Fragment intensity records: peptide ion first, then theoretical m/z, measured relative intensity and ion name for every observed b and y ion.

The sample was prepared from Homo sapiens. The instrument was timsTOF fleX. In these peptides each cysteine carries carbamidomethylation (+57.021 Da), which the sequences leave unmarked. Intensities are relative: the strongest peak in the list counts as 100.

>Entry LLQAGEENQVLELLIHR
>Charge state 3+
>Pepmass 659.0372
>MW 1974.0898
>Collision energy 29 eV
m/z|Rel. Int.|Ion
227.175|25.98|b2
355.234|55.86|b3
447.282|46.09|y7^2
496.816|78.56|y8^2
538.346|61.04|y4
560.846|27.93|y9^2
612.335|24.67|b6
617.867|30.52|y10^2
651.430|34.42|y5
682.388|46.09|y11^2
741.378|51.32|b7
746.910|35.06|y12^2
775.420|90.28|y13^2
780.473|32.47|y6
810.939|54.54|y14^2
855.421|36.35|b8
874.968|100.00|y15^2
893.557|20.13|y7
900.996|24.67|b16^2
931.510|35.72|y16^2
983.479|27.27|b9
992.625|26.61|y8

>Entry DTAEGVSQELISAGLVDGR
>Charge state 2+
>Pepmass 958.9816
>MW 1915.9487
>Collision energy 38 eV
m/z|Rel. Int.|Ion
347.167|100.00|y3
446.236|23.86|y4
474.183|73.88|b5
559.320|38.65|y5
573.251|60.21|b6
616.341|31.81|y6
660.284|55.66|b7
687.378|36.35|y7
774.410|62.50|y8
887.495|40.92|y9
917.385|53.42|b9
1000.579|10.23|y10
1030.469|56.84|b10
1129.621|54.54|y11
1143.553|10.23|b11
1230.585|10.23|b12
1344.712|14.77|y13
1500.802|51.12|y15

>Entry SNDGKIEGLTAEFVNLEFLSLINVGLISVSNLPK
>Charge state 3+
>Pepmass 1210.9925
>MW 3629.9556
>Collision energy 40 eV
m/z|Rel. Int.|Ion
357.250|42.41|y3
471.293|78.42|y4
502.226|53.61|b5
558.325|40.80|y5
657.393|53.61|y6
681.830|53.61|b13^2
731.365|48.00|b14^2
744.425|100.00|y7
857.509|58.40|y8
907.543|34.40|y17^2
909.449|44.80|b17^2
970.593|38.40|y9
972.064|55.18|y18^2
982.984|36.01|b18^2
1015.505|30.40|b10
1027.615|72.80|y10
1028.606|37.60|y19^2
1039.526|48.80|b19^2
1083.042|56.01|b20^2
1085.628|20.00|y20^2
1086.543|44.80|b11
1126.683|26.39|y11
1139.584|45.61|b21^2
1196.126|40.80|b22^2
1208.696|29.59|y22^2
1240.726|42.41|y12
1253.147|48.80|b23^2
1302.681|41.60|b24^2
1331.192|39.99|b25^2
1353.810|34.40|y13
1387.734|17.60|b26^2
1444.276|39.99|b27^2
1444.313|54.39|y27^2
1466.894|17.60|y14
1487.792|40.80|b28^2
1508.834|8.00|y28^2
1537.326|56.01|b29^2
1553.926|38.40|y15
1580.842|46.41|b30^2
1629.423|43.19|y30^2
1694.406|34.40|b32^2

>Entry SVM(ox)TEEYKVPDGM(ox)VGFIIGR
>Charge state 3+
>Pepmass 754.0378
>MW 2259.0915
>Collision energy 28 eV
m/z|Rel. Int.|Ion
334.143|95.36|b3
435.191|63.96|b4
564.233|40.70|b5
589.305|58.15|y11^2
605.377|58.15|y5
662.398|75.59|y6
676.806|10.47|b12^2
693.276|61.62|b6
750.323|80.22|b13^2
761.467|59.33|y7
784.419|80.22|y14^2
799.857|89.55|b14^2
856.339|25.59|b7
913.461|52.34|y16^2
958.444|70.95|b17^2
963.985|83.74|y17^2
965.524|100.00|y9
984.434|62.79|b8
1037.503|76.76|y18^2
1083.503|10.47|b9
1177.603|31.40|y11